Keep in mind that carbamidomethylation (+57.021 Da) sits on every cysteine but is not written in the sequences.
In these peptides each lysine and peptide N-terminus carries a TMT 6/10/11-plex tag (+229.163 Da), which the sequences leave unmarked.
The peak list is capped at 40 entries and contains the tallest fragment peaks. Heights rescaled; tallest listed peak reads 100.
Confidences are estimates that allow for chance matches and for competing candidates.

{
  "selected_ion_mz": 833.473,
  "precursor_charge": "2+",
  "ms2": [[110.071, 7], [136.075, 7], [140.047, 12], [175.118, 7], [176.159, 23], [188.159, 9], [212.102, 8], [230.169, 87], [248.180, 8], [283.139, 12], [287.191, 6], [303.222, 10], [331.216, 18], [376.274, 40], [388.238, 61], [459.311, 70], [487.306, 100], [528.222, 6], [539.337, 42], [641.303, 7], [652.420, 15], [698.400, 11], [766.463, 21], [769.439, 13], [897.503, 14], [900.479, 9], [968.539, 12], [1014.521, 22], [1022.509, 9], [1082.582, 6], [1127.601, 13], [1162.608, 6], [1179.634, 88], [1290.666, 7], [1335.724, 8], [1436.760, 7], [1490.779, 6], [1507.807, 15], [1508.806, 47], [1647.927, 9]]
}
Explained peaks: [(487.306, "b3"), (1179.634, "y8"), (230.169, "intact tag"), (459.311, "a3"), (388.238, "b2"), (539.337, "y2"), (376.274, "y1"), (1014.521, "b8"), (766.463, "y4"), (331.216, "b1"), (652.420, "y3"), (897.503, "y5"), (769.439, "b6"), (1127.601, "b9"), (968.539, "y6"), (283.139, "internal-PNA"), (698.400, "b5"), (303.222, "a1"), (900.479, "b7"), (1335.724, "y10"), (212.102, "internal-PN"), (136.075, "imm. Y"), (641.303, "internal-PNAMNI"), (1290.666, "b10"), (1162.608, "y8-NH3"), (528.222, "internal-PNAMN"), (1082.582, "y7")]
Peptide: TGVPNAMNIYK
Estimated confidence: 99%
Molecular formula: C69[13C]8H126N16[15N]2O20S
Calculated mass: 1664.9326 Da
Backbone bonds with an ion: 10 of 10
Protein: Prolactin regulatory element-binding protein (NEMVEDRAFT_v1g237815, A7RFA8)
Organism: Nematostella vectensis
Order taken from the database: none

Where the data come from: The specimen is from Nematostella vectensis. Recorded for this sample: material: decellularized mesoglea (extracellular matrix). Proteins were cut into peptides with trypsin. Instrument | Q Exactive.